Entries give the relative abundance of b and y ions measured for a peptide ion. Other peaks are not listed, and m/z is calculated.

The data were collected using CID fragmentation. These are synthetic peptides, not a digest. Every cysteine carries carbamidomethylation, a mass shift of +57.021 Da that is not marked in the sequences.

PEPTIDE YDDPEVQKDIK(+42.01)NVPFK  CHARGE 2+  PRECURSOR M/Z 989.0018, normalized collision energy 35
391.234 16.00 "y3"
490.302 2.00 "y4"
491.177 1.00 "b4"
604.345 3.00 "y5"
620.220 2.00 "b5"
679.396 3.00 "y11(2+)"
719.288 4.00 "b6"
744.354 1.00 "b12(2+)"
774.451 5.00 "y6"
792.443 100.00 "y13(2+)"
793.888 17.00 "b13(2+)"
847.347 3.00 "b7"
849.957 24.00 "y14(2+)"
887.535 6.00 "y7"
907.470 1.00 "y15(2+)"
1002.562 6.00 "y8"
1090.469 2.00 "b9"
1130.657 7.00 "y9"
1203.553 2.00 "b10"
1258.715 7.00 "y10"
1357.784 3.00 "y11"
1373.658 2.00 "b11"
1487.701 2.00 "b12"
1586.770 10.00 "b13"

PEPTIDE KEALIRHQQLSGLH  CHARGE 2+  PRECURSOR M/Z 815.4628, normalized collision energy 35
269.161 1.00 "y2"
326.182 3.00 "y3"
413.214 7.00 "y4"
526.298 5.00 "y5"
552.817 2.00 "b9(2+)"
555.350 3.00 "b5"
609.359 7.00 "b10(2+)"
651.375 1.00 "y11(2+)"
652.875 3.00 "b11(2+)"
654.357 3.00 "y6"
681.386 17.00 "b12(2+)"
686.894 18.01 "y12(2+)"
711.451 10.00 "b6"
737.928 100.00 "b13(2+)"
751.415 15.00 "y13(2+)"
782.416 4.00 "y7"
848.510 7.00 "b7"
919.474 9.00 "y8"
976.569 10.00 "b8"
1075.576 7.00 "y9"
1104.627 10.00 "b9"
1188.660 4.00 "y10"
1217.711 15.00 "b10"
1301.744 1.00 "y11"
1304.743 4.00 "b11"
1361.765 3.00 "b12"
1372.781 1.00 "y12"
1474.849 22.00 "b13"

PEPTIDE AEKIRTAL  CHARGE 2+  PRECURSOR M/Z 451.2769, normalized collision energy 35
132.102 1.00 "y1"
201.087 16.00 "b2"
203.139 1.00 "y2"
304.187 1.00 "y3"
329.182 5.00 "b3"
350.211 4.00 "b6(2+)"
351.237 100.00 "y6(2+)"
385.730 28.00 "b7(2+)"
415.758 15.00 "y7(2+)"
442.266 47.00 "b4"
460.288 34.01 "y4"
573.372 74.02 "y5"
598.367 6.00 "b5"
699.415 3.00 "b6"
701.467 41.99 "y6"
770.452 5.00 "b7"

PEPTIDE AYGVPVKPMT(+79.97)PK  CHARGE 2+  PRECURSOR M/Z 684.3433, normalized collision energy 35
235.108 9.00 "b2"
244.166 10.00 "y2"
292.129 26.00 "b3"
358.211 4.00 "b7(2+)"
391.198 14.00 "b4"
406.737 2.00 "b8(2+)"
425.180 3.00 "y3"
440.722 15.00 "y7(2+)"
472.257 4.00 "b9(2+)"
488.250 4.00 "b5"
489.248 26.00 "y8(2+)"
538.782 11.00 "y9(2+)"
556.220 6.00 "y4"
562.764 4.00 "b10(2+)"
567.293 11.00 "y10(2+)"
587.319 4.00 "b6"
611.291 3.00 "b11(2+)"
648.825 11.00 "y11(2+)"
653.273 23.00 "y5"
715.414 3.00 "b7"
781.368 5.00 "y6"
812.466 2.00 "b8"
880.436 9.00 "y7"
943.507 1.00 "b9"
977.489 100.00 "y8"
1076.557 2.00 "y9"
1124.521 3.00 "b10"
1133.579 3.00 "y10"
1221.574 2.00 "b11"